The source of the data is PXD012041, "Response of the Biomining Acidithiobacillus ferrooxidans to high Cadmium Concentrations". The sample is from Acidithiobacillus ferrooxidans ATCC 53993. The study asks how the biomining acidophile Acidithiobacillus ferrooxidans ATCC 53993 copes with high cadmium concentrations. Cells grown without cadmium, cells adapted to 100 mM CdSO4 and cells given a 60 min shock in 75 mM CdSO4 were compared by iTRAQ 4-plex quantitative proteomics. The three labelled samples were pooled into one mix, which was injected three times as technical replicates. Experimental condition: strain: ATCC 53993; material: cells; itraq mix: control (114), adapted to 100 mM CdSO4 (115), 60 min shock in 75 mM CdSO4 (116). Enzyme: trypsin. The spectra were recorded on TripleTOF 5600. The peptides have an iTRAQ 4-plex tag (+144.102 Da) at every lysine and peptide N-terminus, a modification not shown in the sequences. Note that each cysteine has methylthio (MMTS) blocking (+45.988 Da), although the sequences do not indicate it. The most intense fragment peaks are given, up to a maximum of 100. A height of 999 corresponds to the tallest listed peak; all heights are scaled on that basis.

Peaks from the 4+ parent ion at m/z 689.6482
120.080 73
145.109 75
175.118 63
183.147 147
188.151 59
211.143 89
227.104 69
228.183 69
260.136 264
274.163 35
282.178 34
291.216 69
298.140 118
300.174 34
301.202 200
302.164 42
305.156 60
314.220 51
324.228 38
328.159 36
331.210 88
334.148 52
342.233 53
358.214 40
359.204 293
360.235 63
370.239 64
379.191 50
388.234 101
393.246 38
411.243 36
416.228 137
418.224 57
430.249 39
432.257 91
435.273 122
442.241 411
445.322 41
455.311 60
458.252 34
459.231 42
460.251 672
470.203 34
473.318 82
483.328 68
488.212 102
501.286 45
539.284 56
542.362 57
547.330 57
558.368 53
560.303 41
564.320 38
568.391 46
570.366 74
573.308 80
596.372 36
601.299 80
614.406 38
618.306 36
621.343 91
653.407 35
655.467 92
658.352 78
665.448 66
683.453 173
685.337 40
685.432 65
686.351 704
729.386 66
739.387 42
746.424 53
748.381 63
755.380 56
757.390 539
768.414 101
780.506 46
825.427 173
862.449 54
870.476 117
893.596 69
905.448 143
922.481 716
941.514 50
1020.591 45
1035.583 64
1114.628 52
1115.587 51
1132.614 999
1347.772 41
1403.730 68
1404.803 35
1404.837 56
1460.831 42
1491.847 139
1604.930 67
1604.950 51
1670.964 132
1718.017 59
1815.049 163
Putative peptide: DVTPEALAPLISKPIPGFGELFR
P(correct): 0.99
Mods: only the fixed ones
Matched intensity: 69%
Backbone bonds with an ion: 20 of 22
Neutral mass: 2754.564 Da
Residues the ladder does not order: P4-E5, L21-F22
Peak assignments:
120.080: Imm-F
145.109: tag ion
175.118: y1
211.143: internal PL
227.104: internal PE
260.136: b1
298.140: internal PEA
302.164: y5-H2O 2+
305.156: y2-NH3
324.228: internal PLI
331.210: a2
359.204: b2
360.235: internal SK
432.257: a3
435.273: y3
442.241: b3-H2O
455.311: internal ISK-H2O
460.251: b3
473.318: internal ISK
488.212: internal PGFGE
539.284: b4-H2O
564.320: y4
601.299: internal PGFGEL
621.343: y5
658.352: a5
686.351: b5
729.386: a6
739.387: b6-H2O
746.424: y12 2+
757.390: b6
768.414: y6
825.427: y7
870.476: b7
905.448: y8-NH3
922.481: y8
941.514: b8
1035.583: y9
1115.587: y10-NH3
1132.614: y10
1404.803: y11
1491.847: y12
1604.930: y13
1718.017: y14
1815.049: y15